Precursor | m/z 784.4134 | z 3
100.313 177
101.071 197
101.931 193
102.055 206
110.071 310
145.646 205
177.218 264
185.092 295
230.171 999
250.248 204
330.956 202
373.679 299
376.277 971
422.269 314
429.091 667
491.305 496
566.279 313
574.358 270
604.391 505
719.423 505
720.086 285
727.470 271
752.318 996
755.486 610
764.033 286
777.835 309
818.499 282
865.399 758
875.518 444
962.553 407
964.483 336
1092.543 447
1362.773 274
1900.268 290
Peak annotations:
376.277  y1
491.305  y2
604.391  y3
719.423  y4
818.499  y5
875.518  y6
962.553  y7
752.318  b4
865.399  b5
964.483  b6
1092.543  b7
185.092  internal PS
101.071  immonium Q
102.055  immonium E
230.171  tag ion
Suggested sequence: [TMT6plex]-DM[Oxidation]MELVQPSISGVDLDK[TMT6plex] (low, 60%); or [TMT6plex]-DMM[Oxidation]ELVQPSISGVDLDK[TMT6plex] (very low, 35%)
Source protein: Secretagogin (Scgn, Q6R556)
Position in protein: 228-244
Observed mass: 2350.218 Da

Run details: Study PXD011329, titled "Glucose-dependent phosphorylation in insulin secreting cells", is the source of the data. The sample analysed here came from Rattus norvegicus. The study asks how glucose stimulation changes protein phosphorylation and kinase activity over time in insulin-secreting rat beta-cells. INS-1E cells were exposed to high glucose (16.7 mM) or kept at low glucose (2.5 mM) for 5, 30 and 60 min. Samples were TMT10plex-multiplexed, so each run holds several conditions, and both phospho-enriched and non-enriched fractions were analysed. RIPA lysis, TCEP reduction, iodoacetamide alkylation, methanol/chloroform precipitation, trypsin/LysC digestion, TMT10plex labelling and pooling, TiO2 phosphopeptide enrichment; nano RP-LC MS/MS on an LTQ Orbitrap Elite with C18 PepMap columns. Conditions of this sample: strain: INS-1E; material: cell lysate; medium: Krebs-Ringer bicarbonate HEPES buffer; multiplexed conditions: high glucose 16.7 mM and low glucose 2.5 mM at 5, 30 and 60 min. Enzyme used for proteolysis: trypsin. Mass spectrometer: LTQ Orbitrap Elite.